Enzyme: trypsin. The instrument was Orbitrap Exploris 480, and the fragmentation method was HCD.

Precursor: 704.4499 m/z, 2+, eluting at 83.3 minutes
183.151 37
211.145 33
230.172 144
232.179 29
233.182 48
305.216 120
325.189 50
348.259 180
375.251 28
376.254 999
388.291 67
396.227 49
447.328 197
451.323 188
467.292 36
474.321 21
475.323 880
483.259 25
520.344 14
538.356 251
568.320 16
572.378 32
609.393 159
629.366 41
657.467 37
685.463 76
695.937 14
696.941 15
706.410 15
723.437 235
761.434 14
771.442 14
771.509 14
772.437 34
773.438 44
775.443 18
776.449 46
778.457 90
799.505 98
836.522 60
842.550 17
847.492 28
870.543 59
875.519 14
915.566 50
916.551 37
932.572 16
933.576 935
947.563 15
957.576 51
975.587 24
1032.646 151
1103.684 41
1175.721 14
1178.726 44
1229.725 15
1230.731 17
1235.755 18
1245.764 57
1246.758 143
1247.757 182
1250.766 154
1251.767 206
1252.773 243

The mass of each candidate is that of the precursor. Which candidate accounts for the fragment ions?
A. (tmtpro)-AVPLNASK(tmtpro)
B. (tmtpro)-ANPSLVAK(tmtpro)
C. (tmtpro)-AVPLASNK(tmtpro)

Pick A, (tmtpro)-AVPLNASK(tmtpro).

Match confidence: very strong
Fragment assignments: 451.323 -> y1, 538.356 -> y2, 609.393 -> y3, 723.437 -> y4, 836.522 -> y5, 933.576 -> y6, 467.292 -> y6^2, 1032.646 -> y7, 376.254 -> b1, 475.323 -> b2, 572.378 -> b3, 685.463 -> b4, 799.505 -> b5, 870.543 -> b6, 957.576 -> b7, 520.344 -> y2-H2O, 706.410 -> y4-NH3, 915.566 -> y6-H2O, 916.551 -> y6-NH3, 348.259 -> a1, 447.328 -> a2, 657.467 -> a4, 771.509 -> a5, 842.550 -> a6, 695.937 -> p-NH3^2, 183.151 -> PL-CO internal, 211.145 -> PL internal, 325.189 -> PLN internal, 396.227 -> PLNA internal, 483.259 -> PLNAS internal, 305.216 -> intact tag